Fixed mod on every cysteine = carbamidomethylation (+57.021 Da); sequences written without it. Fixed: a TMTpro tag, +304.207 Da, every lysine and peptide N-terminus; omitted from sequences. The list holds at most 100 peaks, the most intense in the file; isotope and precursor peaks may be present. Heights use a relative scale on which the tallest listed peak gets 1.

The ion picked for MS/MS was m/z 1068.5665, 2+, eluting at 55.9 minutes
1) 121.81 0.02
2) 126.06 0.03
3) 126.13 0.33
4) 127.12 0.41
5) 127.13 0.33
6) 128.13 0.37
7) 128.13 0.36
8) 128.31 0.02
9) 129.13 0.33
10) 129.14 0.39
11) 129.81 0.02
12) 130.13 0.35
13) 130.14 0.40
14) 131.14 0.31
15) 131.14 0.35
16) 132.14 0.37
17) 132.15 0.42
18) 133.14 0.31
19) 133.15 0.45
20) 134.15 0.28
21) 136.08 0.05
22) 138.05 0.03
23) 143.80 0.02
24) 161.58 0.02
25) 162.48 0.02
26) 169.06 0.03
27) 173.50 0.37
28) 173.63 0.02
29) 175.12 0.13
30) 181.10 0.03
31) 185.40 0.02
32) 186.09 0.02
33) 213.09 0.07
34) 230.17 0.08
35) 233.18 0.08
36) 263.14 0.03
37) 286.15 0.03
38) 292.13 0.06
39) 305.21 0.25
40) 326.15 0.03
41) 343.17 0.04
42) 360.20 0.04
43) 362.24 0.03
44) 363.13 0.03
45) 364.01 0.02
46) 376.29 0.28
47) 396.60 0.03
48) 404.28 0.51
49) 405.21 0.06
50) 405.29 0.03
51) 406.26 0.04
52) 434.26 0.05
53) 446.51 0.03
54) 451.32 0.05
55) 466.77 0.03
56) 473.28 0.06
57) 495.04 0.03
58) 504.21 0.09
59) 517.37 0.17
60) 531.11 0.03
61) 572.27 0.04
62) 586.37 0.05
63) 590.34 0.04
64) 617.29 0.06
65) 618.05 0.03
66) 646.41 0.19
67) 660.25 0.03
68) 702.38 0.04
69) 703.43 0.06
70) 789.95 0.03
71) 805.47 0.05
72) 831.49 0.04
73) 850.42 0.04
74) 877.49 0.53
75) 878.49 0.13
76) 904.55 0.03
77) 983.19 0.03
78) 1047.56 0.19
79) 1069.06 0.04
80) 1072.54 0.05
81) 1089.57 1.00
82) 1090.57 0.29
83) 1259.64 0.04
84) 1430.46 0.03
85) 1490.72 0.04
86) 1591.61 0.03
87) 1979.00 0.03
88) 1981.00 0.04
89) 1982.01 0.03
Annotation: 1089.57 is y(9), 877.49 is y(7), 404.28 is b(1), 133.15 is reporter, 132.15 is reporter, 127.12 is reporter, 130.14 is reporter, 129.14 is reporter, 132.14 is reporter, 128.13 is reporter, 128.13 is reporter, 130.13 is reporter, 131.14 is reporter, 126.13 is reporter, 127.13 is reporter, 129.13 is reporter, 131.14 is reporter, 133.14 is reporter, 1090.57 is y(9) M+1, 134.15 is reporter, 376.29 is a(1), 305.21 is intact tag, 646.41 is b(3), 1047.56 is b(7), 517.37 is b(2), 878.49 is y(7) M+1, 175.12 is y(1), 504.21 is internal-PDYQ, 213.09 is internal-DP, 292.13 is internal-YQ, 405.21 is internal-YQL, 617.29 is internal-PDYQL, 473.28 is y(4), 703.43 is b(4), 1072.54 is y(9)-NH3, 586.37 is y(5), 136.08 is immonium Y, 360.20 is y(3), 831.49 is b(5), 1259.64 is b(9), 1490.72 is y(13), 343.17 is y(3)-NH3, 405.29 is b(1) M+1, 286.15 is y(2)-NH3, 186.09 is internal-GQ
Potential peptides:
  VIEGQTDPDYQLLGQR [99%]
Calculated mass: 2135.1183 Da; Precursor mass error: +0.1 ppm; Share of listed intensity explained: 85%; Bonds covered: 11 of 15; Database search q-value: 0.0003; Measured neutral mass: 2135.118 Da

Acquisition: The sample material stems from Rattus norvegicus. Sample details: material: whole brain. For digestion, trypsin was used. The fragmentation method was HCD, and the measurements were made on Orbitrap Fusion.